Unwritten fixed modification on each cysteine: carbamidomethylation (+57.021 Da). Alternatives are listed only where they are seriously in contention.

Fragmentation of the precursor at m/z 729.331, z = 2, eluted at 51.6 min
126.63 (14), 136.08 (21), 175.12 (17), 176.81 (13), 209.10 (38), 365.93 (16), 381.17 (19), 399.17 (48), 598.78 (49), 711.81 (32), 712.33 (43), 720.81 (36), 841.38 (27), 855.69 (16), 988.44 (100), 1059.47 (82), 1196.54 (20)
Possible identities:
#1 FNHAFEFFNER (confident)
Protein's organism: Caenorhabditis elegans | Residues the ladder does not order: F1-N2, F7-E10
Matched peaks:
175.12 → y1
209.10 → int HA
381.17 → b3-H2O
399.17 → b3
598.78 → y9++
712.33 → y5
720.81 → precursor-NH3++
841.38 → y6
988.44 → y7
1059.47 → y8
1196.54 → y9

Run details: The specimen is from Caenorhabditis elegans. Experimental condition: material: embryos; treatment: heat stress (26 °C); extract: GFP-Trap immunoprecipitation. Digestion was done with trypsin. Acquired on Orbitrap Exploris 480 with HCD.